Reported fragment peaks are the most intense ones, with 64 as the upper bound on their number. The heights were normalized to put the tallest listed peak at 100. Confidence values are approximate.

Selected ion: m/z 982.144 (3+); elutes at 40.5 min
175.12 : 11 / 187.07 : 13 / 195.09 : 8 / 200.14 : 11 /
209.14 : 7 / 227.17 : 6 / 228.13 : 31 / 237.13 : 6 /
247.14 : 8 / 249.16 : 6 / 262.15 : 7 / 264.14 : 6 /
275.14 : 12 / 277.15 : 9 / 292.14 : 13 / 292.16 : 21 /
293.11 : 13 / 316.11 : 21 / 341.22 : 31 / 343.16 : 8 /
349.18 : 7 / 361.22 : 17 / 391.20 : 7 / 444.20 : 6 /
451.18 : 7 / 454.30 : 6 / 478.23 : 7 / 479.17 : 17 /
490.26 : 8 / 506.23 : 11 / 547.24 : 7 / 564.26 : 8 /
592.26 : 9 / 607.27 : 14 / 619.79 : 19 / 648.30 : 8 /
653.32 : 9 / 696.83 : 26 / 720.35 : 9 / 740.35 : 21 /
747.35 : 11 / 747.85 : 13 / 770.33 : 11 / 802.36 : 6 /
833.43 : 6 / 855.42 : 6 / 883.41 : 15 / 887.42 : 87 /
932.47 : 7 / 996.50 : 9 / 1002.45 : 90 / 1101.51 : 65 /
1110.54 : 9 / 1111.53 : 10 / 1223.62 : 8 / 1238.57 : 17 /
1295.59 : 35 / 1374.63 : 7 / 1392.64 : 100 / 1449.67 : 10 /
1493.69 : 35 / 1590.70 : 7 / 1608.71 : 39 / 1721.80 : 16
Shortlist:
  YKGEEYILNLIDTPGHVDFSYEVSR | 99%
PTMs: none; Formula: C134H198N32O43; Intensity explained: 91%; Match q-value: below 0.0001; Protein: Elongation factor 4 (lepA, A5FLU8); Protein's organism: Flavobacterium johnsoniae; Measured neutral mass: 2943.410 Da
Fragment annotation: y1 = 175.12; int. GE = 187.07; int. GH = 195.09; int. LN-CO = 200.14; int. HV-CO = 209.14; int. IL = 227.17; int. LN = 228.13; int. HV = 237.13; int. YI-CO = 249.16; y2 = 262.15; b2-NH3 = 275.14; int. YI = 277.15; int. PGH = 292.14; b2 = 292.16; int. EY = 293.11; int. GEE = 316.11; int. ILN = 341.22; b3 = 349.18; y3 = 361.22; int. PGHV = 391.20; int. KGEE = 444.20; int. ILNL = 454.30; b4 = 478.23; int. GEEY = 479.17; y4 = 490.26; int. PGHVD = 506.23; b5 = 607.27; y10^2+ = 619.79; y11^2+ = 648.30; y5 = 653.32; y12^2+ = 696.83; y6 = 740.35; y13^2+ = 747.35; y13^2+ 13C = 747.85; b6 = 770.33; a7 = 855.42; b7 = 883.41; y7 = 887.42; b8 = 996.50; y8 = 1002.45; y9 = 1101.51; b9 = 1110.54; b10 = 1223.62; y10 = 1238.57; y11 = 1295.59; y12-H2O = 1374.63; y12 = 1392.64; y13 = 1493.69; y14-H2O = 1590.70; y14 = 1608.71; y15 = 1721.80

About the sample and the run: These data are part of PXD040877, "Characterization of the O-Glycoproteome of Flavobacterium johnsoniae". Sample origin: Flavobacterium johnsoniae UW101. Recorded for this sample: strain: UW101; material: soluble fraction; extract: SDS-PAGE gel bands, trypsin digest. The protease used was trypsin. The instrument in this experiment was Orbitrap Fusion Lumos.